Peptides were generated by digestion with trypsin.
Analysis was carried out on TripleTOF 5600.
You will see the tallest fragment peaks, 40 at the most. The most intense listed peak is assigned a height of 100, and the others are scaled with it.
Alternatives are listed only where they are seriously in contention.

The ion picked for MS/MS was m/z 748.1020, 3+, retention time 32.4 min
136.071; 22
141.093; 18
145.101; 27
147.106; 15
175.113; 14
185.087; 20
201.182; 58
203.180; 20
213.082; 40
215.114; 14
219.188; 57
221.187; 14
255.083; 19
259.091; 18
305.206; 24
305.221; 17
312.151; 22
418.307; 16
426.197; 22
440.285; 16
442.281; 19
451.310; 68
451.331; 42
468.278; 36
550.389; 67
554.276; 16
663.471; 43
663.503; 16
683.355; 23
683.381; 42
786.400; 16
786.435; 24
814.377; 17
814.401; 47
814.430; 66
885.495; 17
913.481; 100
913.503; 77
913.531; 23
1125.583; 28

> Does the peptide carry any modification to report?
Yes, record an iTRAQ 8-plex tag on the N-terminus and an iTRAQ 8-plex tag on K15.

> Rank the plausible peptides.
[+304.2054]-YTGGMVPDVNQIIVK[+304.2054]
Posterior probability: 99%

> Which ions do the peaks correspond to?
| m/z | ion |
|---|---|
| 426.197 | int PDVN |
| 440.285 | a1 |
| 451.310 | y1 |
| 468.278 | b1 |
| 550.389 | y2 |
| 663.471 | y3 |
| 683.355 | b4 |
| 814.401 | b5 |
| 913.481 | b6 |

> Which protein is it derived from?
Sedoheptulose-1,7-bisphosphatase, chloroplastic (Ahy_A07g032659, A0A445C7I8), residues 357 to 371 (other genes whose proteins hold it: 1).